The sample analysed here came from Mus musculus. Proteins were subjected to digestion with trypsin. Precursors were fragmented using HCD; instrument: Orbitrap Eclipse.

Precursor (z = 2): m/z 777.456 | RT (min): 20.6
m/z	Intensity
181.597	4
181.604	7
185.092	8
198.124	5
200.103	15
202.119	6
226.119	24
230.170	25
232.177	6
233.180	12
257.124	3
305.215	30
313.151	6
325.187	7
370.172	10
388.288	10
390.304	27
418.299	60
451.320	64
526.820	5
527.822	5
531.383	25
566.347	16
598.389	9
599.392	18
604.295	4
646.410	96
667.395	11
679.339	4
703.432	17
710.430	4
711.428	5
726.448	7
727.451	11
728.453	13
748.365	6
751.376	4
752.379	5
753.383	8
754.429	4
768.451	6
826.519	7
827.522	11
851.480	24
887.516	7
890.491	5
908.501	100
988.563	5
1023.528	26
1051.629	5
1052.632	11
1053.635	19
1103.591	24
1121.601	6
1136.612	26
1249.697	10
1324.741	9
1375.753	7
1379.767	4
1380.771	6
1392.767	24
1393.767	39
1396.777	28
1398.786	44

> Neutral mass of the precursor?
Subtract 1.00728 from the m/z and multiply the result by 2: 1552.897 Da.

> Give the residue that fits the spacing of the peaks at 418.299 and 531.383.
Between the peaks lies a gap of 113.084, matching leucine or isoleucine (L/I), for which the residue mass is 113.084.

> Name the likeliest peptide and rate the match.
[+304.2071]-LLDGPSTDK[+304.2071], near certain, 99%

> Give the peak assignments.
451.32 [y1]; 566.35 [y2]; 667.40 [y3]; 754.43 [y4]; 851.48 [y5]; 908.50 [y6]; 1023.53 [y7]; 1136.61 [y8]; 418.30 [b1]; 531.38 [b2]; 646.41 [b3]; 703.43 [b4]; 887.52 [b6]; 988.56 [b7]; 1103.59 [b8]; 890.49 [y6-H2O]; 390.30 [a1]; 768.45 [precursor-H2O²⁺]; 185.09 [int PS]; 305.22 [cleaved tag]

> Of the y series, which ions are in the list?
y1, y2, y3, y4, y5, y6, y7 and y8.